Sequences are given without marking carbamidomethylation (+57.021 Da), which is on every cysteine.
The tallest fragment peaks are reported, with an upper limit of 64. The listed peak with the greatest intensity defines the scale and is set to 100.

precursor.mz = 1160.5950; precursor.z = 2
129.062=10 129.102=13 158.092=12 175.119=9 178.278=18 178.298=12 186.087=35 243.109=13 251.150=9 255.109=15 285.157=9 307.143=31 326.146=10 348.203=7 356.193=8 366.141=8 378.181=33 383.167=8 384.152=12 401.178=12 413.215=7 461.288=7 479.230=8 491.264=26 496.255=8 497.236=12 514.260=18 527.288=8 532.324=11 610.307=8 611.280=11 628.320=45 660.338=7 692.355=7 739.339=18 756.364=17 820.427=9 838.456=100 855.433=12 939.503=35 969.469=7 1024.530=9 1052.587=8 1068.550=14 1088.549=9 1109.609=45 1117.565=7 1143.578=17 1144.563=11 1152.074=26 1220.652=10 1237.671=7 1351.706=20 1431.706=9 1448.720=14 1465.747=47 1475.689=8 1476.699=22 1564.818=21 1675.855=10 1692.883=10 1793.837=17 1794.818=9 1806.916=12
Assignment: NASAGLNQVNNQGLTPLHLACK
Assignment confidence: 99%
PTMs: only the fixed ones | Chemical formula: C97H162N32O32S | Calculated monoisotopic mass: 2319.1754 Da | Precursor mass error: +0.0 ppm | Intensity explained: 79% | Protein match: 85/88 kDa calcium-independent phospholipase A2 (Pla2g6, P97819) | Residues: 208-229 | Taxon: Mus musculus | Measured neutral mass: 2319.175 Da | Order not shown by the fragments: N1-A2, A4-G5, N7-Q8, P16-L17, C21-K22
Explained peaks: y1-H2O 129.102, a2 158.092, b2 186.087, internal NQ 243.109, internal LH 251.150, b3-H2O 255.109, internal GLN 285.157, y2 307.143, b4-H2O 326.146, internal PLH 348.203, internal LNQ 356.193, y3 378.181, b5-H2O 383.167, b5-NH3 384.152, b5 401.178, internal GLNQ 413.215, internal PLHL 461.288, y4 491.264, b6-H2O 496.255, b6-NH3 497.236, b6 514.260, internal PLHLA 532.324, b7-NH3 611.280, y5 628.320, internal PLHLAC 692.355, b8-NH3 739.339, b8 756.364, y7 838.456, b9 855.433, y8 939.503, b10 969.469, y19++ 1024.530, y9 1052.587, y10 1109.609, precursor-NH3++ 1152.074, y11-NH3 1220.652, y11 1237.671, y12 1351.706, y13-NH3 1448.720, y13 1465.747, y14 1564.818, b17-NH3 1675.855, b17 1692.883, y16 1806.916

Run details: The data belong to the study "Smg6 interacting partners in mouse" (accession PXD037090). Organism: Mus musculus. Peptides were generated by digestion with trypsin. The instrument was LTQ Orbitrap Elite, and the fragmentation method was HCD.